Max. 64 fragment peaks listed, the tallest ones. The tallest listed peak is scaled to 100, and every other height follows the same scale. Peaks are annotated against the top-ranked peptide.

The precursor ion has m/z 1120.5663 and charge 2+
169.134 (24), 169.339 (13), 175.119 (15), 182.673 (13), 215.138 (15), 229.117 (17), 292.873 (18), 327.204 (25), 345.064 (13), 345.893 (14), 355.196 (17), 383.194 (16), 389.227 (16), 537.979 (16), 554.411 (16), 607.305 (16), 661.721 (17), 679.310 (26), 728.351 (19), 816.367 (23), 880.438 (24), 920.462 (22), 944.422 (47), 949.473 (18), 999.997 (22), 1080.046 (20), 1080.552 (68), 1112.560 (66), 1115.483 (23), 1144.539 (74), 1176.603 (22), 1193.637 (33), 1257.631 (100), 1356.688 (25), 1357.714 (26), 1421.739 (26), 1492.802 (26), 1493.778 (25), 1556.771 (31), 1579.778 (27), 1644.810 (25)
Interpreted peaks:
| m/z | ion |
|---|---|
| 175.119 | y1 |
| 679.310 | y5 |
| 816.367 | y6 |
| 944.422 | y7 |
| 1144.539 | y9 |
| 1257.631 | y10 |
| 1356.688 | y11 |
| 1556.771 | y13 |
| 920.462 | y16(2+) |
| 1421.739 | y12-CH4SO |
| 383.194 | b4-H2O |
| 215.138 | a2 |
| 355.196 | internal TGPV |
Top hit: EITGPVSAEVISLQHEEM[Oxidation]VR
Estimated probability: 0.90
Formula: C95H158N26O34S | Monoisotopic mass: 2239.1154 Da | Share of listed intensity explained: 40% | Cleavages seen: 9 of 19 | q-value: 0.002 | Organism: Bdellovibrio bacteriovorus | Precursor neutral mass: 2239.118 Da | Order taken from the database: E1-G4, P5-S7, A8-E9, S12-L13, E16-V19

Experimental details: Sample details: organism: Bdellovibrio bacteriovorus; material: cells; extract: whole cell extract; method: Q Exactive, HCD, 120 min gradient. Proteolysis: trypsin. The fragmentation method was HCD.